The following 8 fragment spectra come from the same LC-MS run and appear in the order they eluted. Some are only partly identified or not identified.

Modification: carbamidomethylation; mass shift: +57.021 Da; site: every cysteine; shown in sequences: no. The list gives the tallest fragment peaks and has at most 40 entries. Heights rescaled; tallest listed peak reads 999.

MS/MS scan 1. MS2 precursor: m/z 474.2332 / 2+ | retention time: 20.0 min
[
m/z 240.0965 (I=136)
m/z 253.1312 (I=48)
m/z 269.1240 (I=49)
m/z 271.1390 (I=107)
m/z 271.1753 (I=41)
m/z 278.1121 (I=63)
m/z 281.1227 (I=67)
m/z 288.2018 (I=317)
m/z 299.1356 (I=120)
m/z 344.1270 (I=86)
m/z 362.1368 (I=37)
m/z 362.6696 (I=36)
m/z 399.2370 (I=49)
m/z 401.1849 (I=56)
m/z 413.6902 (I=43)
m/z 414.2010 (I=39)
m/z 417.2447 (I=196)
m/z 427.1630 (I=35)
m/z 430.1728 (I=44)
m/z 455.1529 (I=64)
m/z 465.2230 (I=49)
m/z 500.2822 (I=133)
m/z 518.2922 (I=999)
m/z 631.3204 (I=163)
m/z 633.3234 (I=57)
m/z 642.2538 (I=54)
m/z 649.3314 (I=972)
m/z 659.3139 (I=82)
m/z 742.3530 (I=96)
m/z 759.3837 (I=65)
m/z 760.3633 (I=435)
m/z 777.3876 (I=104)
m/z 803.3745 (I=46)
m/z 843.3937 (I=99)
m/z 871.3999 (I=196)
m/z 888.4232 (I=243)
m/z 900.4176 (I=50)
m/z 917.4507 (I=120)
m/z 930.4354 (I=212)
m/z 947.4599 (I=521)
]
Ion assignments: 288.2018 [y2], 417.2447 [y3], 518.2922 [y4], 649.3314 [y5], 777.3876 [y6], 299.1356 [b3], 430.1728 [b4], 271.1753 [y2-NH3], 399.2370 [y3-H2O], 500.2822 [y4-H2O], 631.3204 [y5-H2O], 759.3837 [y6-H2O], 760.3633 [y6-NH3], 843.3937 [y7-NH3], 281.1227 [b3-H2O], 642.2538 [b6-H2O], 271.1390 [a3], 465.2230 [precursor-H2O²⁺], 947.4599 [precursor], 344.1270 [int(MTE-H2O)], 362.1368 [int(MTE)]
Call: ST[Dehydrated]QMTELR (60%) / S[Dehydrated]TQMTELR (30%)
Protein's organism: Caulobacter vibrioides

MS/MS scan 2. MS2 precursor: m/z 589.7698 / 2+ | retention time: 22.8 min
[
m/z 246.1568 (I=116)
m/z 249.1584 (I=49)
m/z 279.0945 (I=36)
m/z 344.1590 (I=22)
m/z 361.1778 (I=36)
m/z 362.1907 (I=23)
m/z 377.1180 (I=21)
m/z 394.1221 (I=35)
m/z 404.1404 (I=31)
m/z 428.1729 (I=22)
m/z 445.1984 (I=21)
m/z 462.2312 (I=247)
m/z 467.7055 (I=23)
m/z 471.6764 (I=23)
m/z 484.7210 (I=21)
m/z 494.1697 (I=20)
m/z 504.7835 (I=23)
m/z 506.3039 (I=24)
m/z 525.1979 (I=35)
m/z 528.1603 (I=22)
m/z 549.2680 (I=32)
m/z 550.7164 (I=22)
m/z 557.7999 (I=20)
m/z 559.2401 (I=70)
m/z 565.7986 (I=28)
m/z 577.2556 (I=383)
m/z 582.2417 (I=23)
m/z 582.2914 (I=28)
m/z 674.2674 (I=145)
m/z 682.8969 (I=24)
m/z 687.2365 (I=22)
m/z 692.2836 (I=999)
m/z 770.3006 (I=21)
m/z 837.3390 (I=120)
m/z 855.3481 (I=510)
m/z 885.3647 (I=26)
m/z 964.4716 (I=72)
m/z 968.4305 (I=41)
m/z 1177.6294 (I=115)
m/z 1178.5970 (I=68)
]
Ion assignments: 246.1568 [y2], 361.1778 [y3], 462.2312 [y4], 577.2556 [y5], 692.2836 [y6], 855.3481 [y7], 428.1729 [y7²⁺], 968.4305 [y8], 484.7210 [y8²⁺], 344.1590 [y3-NH3], 445.1984 [y4-NH3], 559.2401 [y5-H2O], 674.2674 [y6-H2O], 837.3390 [y7-H2O], 279.0945 [int(YD)], 394.1221 [int(YDD)]
Call: [Glu->pyro-Glu]-EVLYDDTDAR (75%)

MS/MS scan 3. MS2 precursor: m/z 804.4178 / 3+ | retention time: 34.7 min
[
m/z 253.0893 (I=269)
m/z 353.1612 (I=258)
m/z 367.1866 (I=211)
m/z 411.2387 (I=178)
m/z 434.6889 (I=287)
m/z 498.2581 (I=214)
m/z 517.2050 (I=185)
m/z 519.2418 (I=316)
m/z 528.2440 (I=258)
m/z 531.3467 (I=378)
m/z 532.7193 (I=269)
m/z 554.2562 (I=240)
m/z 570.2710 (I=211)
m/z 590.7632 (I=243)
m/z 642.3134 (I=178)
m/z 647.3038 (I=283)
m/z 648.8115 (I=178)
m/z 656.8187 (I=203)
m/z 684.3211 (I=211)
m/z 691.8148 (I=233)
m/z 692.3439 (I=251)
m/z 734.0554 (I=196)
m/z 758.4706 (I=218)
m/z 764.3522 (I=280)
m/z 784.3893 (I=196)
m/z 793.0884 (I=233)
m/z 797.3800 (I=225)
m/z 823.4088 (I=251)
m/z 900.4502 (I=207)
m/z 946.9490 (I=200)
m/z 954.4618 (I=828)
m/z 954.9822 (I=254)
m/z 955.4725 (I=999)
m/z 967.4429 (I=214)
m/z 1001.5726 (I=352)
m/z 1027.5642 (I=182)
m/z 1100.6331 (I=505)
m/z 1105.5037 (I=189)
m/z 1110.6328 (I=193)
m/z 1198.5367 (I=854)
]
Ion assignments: 531.3467 [y5], 758.4706 [y8], 1001.5726 [y11], 1100.6331 [y12], 967.4429 [b9], 1198.5367 [b12], 570.2710 [b5-NH3], 590.7632 [b12-H2O²⁺], 647.3038 [b13-H2O²⁺]
Call: VNHVHHAGN[Deamidated]SSGIVDGAAGVLIGTK (55%) / VN[Deamidated]HVHHAGNSSGIVDGAAGVLIGTK (30%)
Protein's organism: Caulobacter vibrioides

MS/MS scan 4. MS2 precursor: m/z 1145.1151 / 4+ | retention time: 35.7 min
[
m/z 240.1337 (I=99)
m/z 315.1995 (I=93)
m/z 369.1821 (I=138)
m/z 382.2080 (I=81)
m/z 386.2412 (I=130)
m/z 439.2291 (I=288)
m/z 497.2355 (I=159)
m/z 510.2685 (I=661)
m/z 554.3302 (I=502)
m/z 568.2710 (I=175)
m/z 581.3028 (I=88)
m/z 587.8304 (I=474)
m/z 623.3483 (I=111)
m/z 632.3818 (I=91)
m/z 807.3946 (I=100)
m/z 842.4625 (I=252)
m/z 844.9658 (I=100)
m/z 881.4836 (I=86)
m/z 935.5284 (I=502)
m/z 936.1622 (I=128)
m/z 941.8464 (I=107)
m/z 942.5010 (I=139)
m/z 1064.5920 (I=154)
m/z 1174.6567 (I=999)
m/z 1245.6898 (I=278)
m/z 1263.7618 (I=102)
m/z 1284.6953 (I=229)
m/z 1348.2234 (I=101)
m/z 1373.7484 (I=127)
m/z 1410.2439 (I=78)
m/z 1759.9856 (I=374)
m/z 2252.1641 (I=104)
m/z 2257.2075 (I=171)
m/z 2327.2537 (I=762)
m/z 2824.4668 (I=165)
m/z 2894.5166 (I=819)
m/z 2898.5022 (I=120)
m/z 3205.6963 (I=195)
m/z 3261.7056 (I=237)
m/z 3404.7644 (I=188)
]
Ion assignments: 941.8464 [y23³⁺], 2894.5166 [y24]
Call: ELQEELGIKVAQACLAPFVFASHSYESFHLLMPLYLLRR isolated at M+1 (55%)

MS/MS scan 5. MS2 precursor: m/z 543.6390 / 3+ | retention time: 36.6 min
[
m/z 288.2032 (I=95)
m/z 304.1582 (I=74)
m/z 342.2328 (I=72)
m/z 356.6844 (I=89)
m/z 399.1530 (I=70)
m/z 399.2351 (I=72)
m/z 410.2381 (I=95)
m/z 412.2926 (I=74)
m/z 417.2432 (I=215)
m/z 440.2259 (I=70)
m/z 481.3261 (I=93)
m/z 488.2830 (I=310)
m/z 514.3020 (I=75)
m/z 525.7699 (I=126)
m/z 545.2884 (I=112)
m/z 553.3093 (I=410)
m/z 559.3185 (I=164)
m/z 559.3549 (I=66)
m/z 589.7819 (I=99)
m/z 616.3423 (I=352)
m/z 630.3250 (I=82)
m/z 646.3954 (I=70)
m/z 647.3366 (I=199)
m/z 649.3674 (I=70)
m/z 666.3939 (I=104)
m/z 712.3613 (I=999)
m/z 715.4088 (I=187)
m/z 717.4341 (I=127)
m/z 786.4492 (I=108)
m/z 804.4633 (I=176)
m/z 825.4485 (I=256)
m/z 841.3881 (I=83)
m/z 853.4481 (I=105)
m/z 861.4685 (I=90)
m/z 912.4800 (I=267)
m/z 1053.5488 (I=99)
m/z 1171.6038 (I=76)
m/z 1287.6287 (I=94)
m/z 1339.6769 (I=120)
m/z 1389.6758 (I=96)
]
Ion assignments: 304.1582 [y2], 417.2432 [y3], 514.3020 [y4], 712.3613 [y6], 356.6844 [y6²⁺], 825.4485 [y7], 912.4800 [y8], 412.2926 [b4], 559.3549 [b5], 646.3954 [b6], 717.4341 [b7], 804.4633 [b8], 399.2351 [y3-H2O], 786.4492 [b8-H2O]
Call: KVAIFSASIDT[Dehydrated]PIER (55%) / KVAIFSASID[Dehydrated]TPIER (25%) / KVALFSASID[Dehydrated]TPIER (10%)

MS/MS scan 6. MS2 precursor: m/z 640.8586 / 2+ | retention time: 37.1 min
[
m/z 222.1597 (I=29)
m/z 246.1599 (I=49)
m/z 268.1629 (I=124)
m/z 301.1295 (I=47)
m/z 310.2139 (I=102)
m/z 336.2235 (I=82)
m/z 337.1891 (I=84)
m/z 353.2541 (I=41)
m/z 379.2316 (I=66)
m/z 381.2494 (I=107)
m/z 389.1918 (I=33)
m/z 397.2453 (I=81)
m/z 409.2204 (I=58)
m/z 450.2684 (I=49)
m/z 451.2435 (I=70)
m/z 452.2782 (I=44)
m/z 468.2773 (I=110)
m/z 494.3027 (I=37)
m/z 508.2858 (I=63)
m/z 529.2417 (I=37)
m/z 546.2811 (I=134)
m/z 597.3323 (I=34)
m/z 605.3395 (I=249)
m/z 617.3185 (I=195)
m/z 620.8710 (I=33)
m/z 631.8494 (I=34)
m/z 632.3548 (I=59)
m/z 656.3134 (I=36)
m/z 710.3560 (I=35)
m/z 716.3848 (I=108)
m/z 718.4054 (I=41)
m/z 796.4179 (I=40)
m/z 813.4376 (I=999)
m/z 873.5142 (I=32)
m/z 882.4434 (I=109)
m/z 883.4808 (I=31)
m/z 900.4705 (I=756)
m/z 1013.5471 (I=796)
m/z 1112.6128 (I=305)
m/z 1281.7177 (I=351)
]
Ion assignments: 246.1599 [y2], 409.2204 [y3], 546.2811 [y4], 617.3185 [y5], 716.3848 [y6], 813.4376 [y7], 900.4705 [y8], 1013.5471 [y9], 1112.6128 [y10], 605.3395 [y11²⁺], 268.1629 [b3], 381.2494 [b4], 468.2773 [b5], 529.2417 [y4-NH3], 796.4179 [y7-NH3], 882.4434 [y8-H2O], 450.2684 [b5-H2O], 353.2541 [a4], 631.8494 [precursor-H2O²⁺], 632.3548 [precursor-NH3²⁺], 301.1295 [int(HY)], 310.2139 [int(PVL)], 397.2453 [int(PVLS)]
Call: APVLSPVAHYAR (99%)
Chemical formula: C59H93N17O15; Theoretical neutral mass: 1279.7037 Da; Protein's organism: Caulobacter vibrioides; Specificity: one end was not made by the enzyme

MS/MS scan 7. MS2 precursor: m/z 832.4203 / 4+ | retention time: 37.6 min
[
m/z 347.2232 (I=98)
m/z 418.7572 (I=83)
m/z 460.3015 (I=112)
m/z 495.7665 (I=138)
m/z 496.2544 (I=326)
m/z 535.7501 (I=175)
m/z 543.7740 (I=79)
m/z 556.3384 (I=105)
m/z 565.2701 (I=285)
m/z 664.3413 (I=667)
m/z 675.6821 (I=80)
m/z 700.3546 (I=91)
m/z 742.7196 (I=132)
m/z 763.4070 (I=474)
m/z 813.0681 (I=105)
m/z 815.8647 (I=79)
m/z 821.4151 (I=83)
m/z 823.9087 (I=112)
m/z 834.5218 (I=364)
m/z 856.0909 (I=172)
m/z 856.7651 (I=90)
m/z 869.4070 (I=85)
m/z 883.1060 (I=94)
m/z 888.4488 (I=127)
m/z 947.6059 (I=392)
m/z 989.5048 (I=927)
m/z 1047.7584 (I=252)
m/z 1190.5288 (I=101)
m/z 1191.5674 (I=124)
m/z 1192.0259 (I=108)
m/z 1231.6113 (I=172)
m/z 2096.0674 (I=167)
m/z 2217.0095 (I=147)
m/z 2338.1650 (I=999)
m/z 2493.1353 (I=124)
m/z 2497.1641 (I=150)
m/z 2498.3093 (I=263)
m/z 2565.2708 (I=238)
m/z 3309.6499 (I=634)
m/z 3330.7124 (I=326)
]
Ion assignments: 565.2701 [y5], 664.3413 [y6], 763.4070 [y7], 989.5048 [y9], 1231.6113 [y11], 2217.0095 [y20], 1190.5288 [y21²⁺], 2493.1353 [y22], 869.4070 [y23³⁺], 834.5218 [b7], 947.6059 [b8], 675.6821 [b17³⁺], 2096.0674 [b18], 2338.1650 [b20], 888.4488 [b23³⁺], 543.7740 [y10-NH3²⁺], 823.9087 [y15-H2O²⁺]
Call: KQLTHLLIYNN[Deamidated]GEHPHQAQNPEVVDFAGR (65%) / KQLTHLLIYN[Deamidated]NGEHPHQAQNPEVVDFAGR (10%) / KQLTHLLIYNNGEHPHQ[Deamidated]AQNPEVVDFAGR (10%)
Protein's organism: Caulobacter vibrioides

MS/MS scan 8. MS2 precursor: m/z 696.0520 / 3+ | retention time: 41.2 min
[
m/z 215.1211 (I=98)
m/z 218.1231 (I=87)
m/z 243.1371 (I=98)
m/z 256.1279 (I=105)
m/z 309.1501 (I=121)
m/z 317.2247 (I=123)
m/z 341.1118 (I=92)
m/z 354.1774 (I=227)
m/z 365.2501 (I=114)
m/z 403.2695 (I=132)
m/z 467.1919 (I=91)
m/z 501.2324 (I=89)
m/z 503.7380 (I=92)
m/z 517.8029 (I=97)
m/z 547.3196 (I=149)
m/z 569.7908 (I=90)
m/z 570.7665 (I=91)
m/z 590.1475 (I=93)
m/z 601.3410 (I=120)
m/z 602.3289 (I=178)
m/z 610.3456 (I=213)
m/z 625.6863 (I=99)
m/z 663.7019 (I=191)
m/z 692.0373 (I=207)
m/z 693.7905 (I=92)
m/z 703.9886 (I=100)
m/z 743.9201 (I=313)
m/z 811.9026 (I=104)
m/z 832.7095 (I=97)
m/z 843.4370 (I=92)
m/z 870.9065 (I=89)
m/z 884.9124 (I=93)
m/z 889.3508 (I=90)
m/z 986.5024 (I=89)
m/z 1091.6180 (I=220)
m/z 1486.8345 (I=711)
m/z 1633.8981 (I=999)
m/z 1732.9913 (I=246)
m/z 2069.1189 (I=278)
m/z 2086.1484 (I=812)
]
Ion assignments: 517.8029 [y10²⁺], 1091.6180 [y11], 610.3456 [y12²⁺], 1486.8345 [y15], 743.9201 [y15²⁺], 1633.8981 [y16], 1732.9913 [y17], 354.1774 [b4], 601.3410 [y12-H2O²⁺], 2086.1484 [precursor]
Call: VNS[Dehydrated]AVFPGLQGGPLEHVIAAK (35%)

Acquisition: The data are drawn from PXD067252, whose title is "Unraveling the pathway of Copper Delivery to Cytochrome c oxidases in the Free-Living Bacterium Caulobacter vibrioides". The sample was taken from Caulobacter vibrioides NA1000. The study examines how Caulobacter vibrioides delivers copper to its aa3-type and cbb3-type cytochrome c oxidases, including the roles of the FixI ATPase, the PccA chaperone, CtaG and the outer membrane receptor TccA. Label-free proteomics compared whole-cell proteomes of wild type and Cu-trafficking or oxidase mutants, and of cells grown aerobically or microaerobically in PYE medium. Experimental condition: strain: NA1000; material: whole cells. The protein sample was treated with trypsin for digestion. Mass spectrometer: timsTOF Pro.